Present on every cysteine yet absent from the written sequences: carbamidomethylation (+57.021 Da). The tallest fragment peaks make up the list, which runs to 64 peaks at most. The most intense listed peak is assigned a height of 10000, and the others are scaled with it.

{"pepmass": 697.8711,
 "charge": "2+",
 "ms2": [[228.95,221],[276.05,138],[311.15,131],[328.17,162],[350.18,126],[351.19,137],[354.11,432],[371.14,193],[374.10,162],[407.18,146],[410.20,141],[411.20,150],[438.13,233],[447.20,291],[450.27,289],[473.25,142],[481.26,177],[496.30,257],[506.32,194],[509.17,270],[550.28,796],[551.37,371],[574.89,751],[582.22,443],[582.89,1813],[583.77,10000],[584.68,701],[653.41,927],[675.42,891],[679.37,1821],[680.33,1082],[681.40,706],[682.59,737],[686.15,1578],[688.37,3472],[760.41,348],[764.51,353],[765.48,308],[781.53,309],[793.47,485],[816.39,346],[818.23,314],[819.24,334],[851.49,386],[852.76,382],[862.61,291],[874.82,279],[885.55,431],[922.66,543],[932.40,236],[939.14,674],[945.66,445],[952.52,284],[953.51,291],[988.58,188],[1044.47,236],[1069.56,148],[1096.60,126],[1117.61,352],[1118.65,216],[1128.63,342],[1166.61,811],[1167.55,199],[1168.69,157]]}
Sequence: DLPFETLEVEAK[Label:2H(4)]
Conf.: secure
Lower-ranked matches: n/a
Modifications: a SILAC label on K12
Formula: C63H95[2H]4N13O22
Theoretical neutral mass: 1393.7279 Da
Precursor error: -0.2 ppm
Protein: Large ribosomal subunit protein mL39 (MRPL39, Q9NYK5)
Location: 213-224
Protein's organism: Homo sapiens
Measured neutral mass: 1393.728 Da
What each peak is:
- 450.27: y4
- 583.77: y10²⁺
- 675.42: y6-NH3 or a6
- 688.37: p-H2O²⁺
- 793.47: y7
- 816.39: b7
- 922.66: y8
- 945.66: b8
- 1044.47: b9
- 1166.61: y10
- 1167.55: y10 iso1

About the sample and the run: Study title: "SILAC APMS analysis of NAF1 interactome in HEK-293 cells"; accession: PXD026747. Species: Homo sapiens. Conditions of this sample: strain: Flp-In T-REx 293; material: cells; time: 3 h induction. Protein cleavage by trypsin. What were the spectra measured on? LTQ Orbitrap Elite. Low-resolution MS/MS; allow 0.5 m/z on fragment masses.